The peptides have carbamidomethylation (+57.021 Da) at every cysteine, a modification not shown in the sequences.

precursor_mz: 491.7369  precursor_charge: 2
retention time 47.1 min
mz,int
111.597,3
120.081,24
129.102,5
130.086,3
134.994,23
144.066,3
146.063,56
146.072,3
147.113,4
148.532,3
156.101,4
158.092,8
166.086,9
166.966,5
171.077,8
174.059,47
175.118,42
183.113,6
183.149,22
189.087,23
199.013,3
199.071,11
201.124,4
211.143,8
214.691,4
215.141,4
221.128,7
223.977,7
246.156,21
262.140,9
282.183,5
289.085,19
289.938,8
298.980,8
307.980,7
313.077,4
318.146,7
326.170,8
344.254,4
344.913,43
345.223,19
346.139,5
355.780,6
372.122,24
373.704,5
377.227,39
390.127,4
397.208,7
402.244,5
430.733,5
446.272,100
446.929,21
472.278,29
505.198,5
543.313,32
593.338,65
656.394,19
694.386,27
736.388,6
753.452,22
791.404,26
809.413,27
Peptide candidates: {"[Acetyl]-MDTFTVAR": "almost certain"}
Calculated monoisotopic mass: 981.4590 Da
Error: +0.3 ppm
Taxon: Homo sapiens
Precursor neutral mass: 981.459 Da
Ion assignments: 446.272 y4, 593.338 y5, 146.063 a1, 174.059 b1, 175.118 y1, 809.413 y7, 694.386 y6, 791.404 y7-H2O, 120.081 imm F, 372.122 b3-H2O, 246.156 y2, 289.085 b2, 345.223 y3, 158.092 y1-NH3, 183.113 internal TV-H2O, 390.127 b3, 201.124 internal TV

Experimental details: The origin of the sample is Homo sapiens. Fragmentation was done with HCD.